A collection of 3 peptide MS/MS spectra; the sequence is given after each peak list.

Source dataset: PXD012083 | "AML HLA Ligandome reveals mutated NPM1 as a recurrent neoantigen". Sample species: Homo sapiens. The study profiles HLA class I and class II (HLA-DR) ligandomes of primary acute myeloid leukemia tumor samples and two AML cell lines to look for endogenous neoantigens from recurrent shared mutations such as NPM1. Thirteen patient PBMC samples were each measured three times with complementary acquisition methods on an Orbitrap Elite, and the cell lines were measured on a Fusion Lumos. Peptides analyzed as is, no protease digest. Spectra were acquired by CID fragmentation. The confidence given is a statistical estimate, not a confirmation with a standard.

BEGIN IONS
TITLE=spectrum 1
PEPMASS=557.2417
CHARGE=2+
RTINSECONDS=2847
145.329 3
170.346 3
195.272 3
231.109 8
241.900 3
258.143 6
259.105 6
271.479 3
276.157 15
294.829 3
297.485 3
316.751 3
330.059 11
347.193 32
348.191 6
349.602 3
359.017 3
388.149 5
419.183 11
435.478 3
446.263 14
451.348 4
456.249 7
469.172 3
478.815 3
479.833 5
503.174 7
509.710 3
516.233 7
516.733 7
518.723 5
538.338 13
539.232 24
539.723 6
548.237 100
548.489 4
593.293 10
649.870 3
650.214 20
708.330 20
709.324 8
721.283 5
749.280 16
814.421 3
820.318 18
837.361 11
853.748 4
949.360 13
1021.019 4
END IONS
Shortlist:
1) EFEDM(ox)VAEK | confident
Calculated monoisotopic mass: 1112.4696 Da; Bond coverage: 6 of 8; Species: Homo sapiens; Neutral mass: 1112.469 Da
Fragment assignments:
| m/z | ion |
|---|---|
| 548.237 | p-H2O 2+ |
| 347.193 | y3 |
| 650.214 | b5-H2O |
| 708.330 | y6 |
| 820.318 | b7-H2O |
| 749.280 | b6-H2O |
| 276.157 | y2 |
| 446.263 | y4 |
| 949.360 | b8-H2O |
| 837.361 | y7 |
| 419.183 | y7 2+ |
| 593.293 | y5 |
| 503.174 | b4-H2O |
| 258.143 | y2-H2O |
| 259.105 | b2-H2O |
| 388.149 | b3-H2O |

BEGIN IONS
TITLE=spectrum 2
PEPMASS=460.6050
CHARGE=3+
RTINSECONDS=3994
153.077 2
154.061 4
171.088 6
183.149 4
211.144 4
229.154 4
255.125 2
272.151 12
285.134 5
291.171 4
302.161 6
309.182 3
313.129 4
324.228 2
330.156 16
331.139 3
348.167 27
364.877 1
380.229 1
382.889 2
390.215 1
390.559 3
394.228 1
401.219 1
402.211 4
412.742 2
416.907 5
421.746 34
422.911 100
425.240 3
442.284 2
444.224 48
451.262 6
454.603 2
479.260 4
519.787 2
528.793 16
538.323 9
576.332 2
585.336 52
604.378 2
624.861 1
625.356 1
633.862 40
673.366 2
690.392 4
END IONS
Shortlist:
1) LPLVDTHSKRTL | confident
Calculated monoisotopic mass: 1378.7932 Da; Bond coverage: 7 of 11; Species: Homo sapiens; Neutral mass: 1378.793 Da
Fragment assignments:
| m/z | ion |
|---|---|
| 422.911 | y11 3+ |
| 585.336 | y10 2+ |
| 633.862 | y11 2+ |
| 421.746 | y7 2+ |
| 528.793 | y9 2+ |
| 538.323 | b5 |
| 479.260 | y8 2+ |
| 183.149 | a2 |
| 211.144 | b2 |
| 390.559 | y10 3+ |
| 425.240 | int. PLVD |
| 412.742 | y7-H2O 2+ |
| 576.332 | y10-H2O 2+ |
| 454.603 | p-H2O 3+ |
| 519.787 | y9-H2O 2+ |
| 604.378 | y5 |
| 324.228 | b3 |
| 624.861 | b11 2+ |

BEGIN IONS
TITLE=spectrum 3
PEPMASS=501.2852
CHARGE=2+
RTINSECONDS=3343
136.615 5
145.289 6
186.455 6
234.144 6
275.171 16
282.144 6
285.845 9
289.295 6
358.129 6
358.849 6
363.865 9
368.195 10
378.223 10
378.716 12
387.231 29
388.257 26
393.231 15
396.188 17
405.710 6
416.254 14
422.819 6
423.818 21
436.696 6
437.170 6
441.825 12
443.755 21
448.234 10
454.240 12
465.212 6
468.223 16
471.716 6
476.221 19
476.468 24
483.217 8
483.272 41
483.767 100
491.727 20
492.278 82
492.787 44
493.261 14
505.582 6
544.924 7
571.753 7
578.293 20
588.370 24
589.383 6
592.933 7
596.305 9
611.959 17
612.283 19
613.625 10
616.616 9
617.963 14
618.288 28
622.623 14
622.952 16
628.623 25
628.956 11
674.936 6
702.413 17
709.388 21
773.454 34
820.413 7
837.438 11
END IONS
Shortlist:
1) EVANSILQK | probable
Calculated monoisotopic mass: 1000.5553 Da; Bond coverage: 5 of 8; Species: Homo sapiens; Neutral mass: 1000.556 Da
Fragment assignments:
| m/z | ion |
|---|---|
| 492.278 | p-H2O 2+ |
| 773.454 | y7 |
| 387.231 | y7 2+ |
| 388.257 | y3 |
| 588.370 | y5 |
| 709.388 | b7-H2O |
| 702.413 | y6 |
| 396.188 | b4-H2O |
| 275.171 | y2 |
| 378.716 | y7-NH3 2+ |
| 837.438 | b8-H2O |
| 378.223 | y7-H2O 2+ |
| 596.305 | b6-H2O |
| 483.217 | b5-H2O |
| 282.144 | b3-H2O |